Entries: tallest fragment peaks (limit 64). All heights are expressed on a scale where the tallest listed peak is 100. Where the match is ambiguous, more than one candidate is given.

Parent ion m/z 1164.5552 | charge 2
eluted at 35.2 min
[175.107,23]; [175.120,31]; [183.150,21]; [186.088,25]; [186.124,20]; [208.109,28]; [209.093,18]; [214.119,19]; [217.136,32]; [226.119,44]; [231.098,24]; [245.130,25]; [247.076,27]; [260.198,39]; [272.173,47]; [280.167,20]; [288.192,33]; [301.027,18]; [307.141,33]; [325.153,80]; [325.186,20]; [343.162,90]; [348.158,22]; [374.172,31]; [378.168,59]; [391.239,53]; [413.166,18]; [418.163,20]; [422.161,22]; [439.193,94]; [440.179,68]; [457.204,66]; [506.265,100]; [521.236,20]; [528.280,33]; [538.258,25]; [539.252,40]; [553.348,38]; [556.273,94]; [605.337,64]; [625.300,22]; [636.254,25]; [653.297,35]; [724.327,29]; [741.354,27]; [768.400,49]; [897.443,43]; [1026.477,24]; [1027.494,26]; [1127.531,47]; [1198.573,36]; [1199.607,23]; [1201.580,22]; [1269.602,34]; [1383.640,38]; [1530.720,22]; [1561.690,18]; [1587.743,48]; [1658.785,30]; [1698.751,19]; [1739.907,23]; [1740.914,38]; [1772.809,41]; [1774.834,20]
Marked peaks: 260.198 -> y2, 391.239 -> y3, 506.265 -> y4, 605.337 -> y5, 768.400 -> y6, 897.443 -> y7, 1026.477 -> y8, 1127.531 -> y9, 1198.573 -> y10, 1269.602 -> y11, 1383.640 -> y12, 1530.720 -> y13, 1587.743 -> y14, 1658.785 -> y15, 1772.809 -> y16, 343.162 -> b3, 457.204 -> b4, 556.273 -> b5, 741.354 -> b7, 1201.580 -> b12, 325.153 -> b3-H2O, 439.193 -> b4-H2O, 440.179 -> b4-NH3, 538.258 -> b5-H2O, 539.252 -> b5-NH3, 653.297 -> b6-NH3, 724.327 -> b7-NH3, 521.236 -> b10-H2O²⁺, 528.280 -> a5, 186.088 -> internal-NA, 186.124 -> internal-NV-CO, 214.119 -> internal-NV, 231.098 -> internal-TE, 247.076 -> internal-DM, 378.168 -> internal-YVD
Match: ADK(+27.99)NVNAGFNAATEEYVDMIK (prob. 70%); (+27.99)-ADKNVNAGFNAATEEYVDMIK (prob. 20%)
Neutral mass: 2327.096 Da

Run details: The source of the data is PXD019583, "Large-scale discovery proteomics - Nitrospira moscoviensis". organism=Nitrospira moscoviensis. Recorded for this sample: strain: M-1; genome: NZ_CP011801.1; material: cells; medium: NOB mineral salts medium with nitrite; setting: membrane bioreactor, steady state; extract: membrane protein fraction (DDM solubilised). Proteins were cut into peptides with trypsin. Spectrometer: Q Exactive.